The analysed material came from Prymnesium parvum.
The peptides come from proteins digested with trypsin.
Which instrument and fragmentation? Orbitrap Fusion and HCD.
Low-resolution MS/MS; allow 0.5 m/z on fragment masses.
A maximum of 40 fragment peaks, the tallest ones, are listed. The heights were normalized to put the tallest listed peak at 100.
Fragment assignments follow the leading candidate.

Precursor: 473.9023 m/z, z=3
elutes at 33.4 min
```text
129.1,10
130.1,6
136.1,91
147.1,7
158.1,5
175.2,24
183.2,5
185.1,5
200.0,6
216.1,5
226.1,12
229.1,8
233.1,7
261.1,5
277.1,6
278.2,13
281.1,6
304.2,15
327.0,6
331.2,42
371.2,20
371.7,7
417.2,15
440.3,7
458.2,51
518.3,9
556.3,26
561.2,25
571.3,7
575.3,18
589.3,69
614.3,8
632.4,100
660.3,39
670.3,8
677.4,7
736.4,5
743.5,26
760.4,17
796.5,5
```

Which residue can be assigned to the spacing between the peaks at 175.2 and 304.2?
It works out to 129.0, which fits glutamate (E) (residue mass 129.0).

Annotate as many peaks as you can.
175.2	y1 +R
304.2	y2 +E
417.2	y3 +L
518.3	y4 +T
575.3	y5 +G
760.4	y7 +QG
371.2	b3 +RVD
458.2	b4 +S
589.3	b5 +M
660.3	b6 +A
158.1	y1-17
371.7	y7-18^2
440.3	b4-18
571.3	b5-18
129.1	a1
561.2	a5
614.3	b12-18^2 or y6-18
632.4	y6 or y12^2

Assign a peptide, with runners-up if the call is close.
{"RVDSMAQGGTLER": 0.99}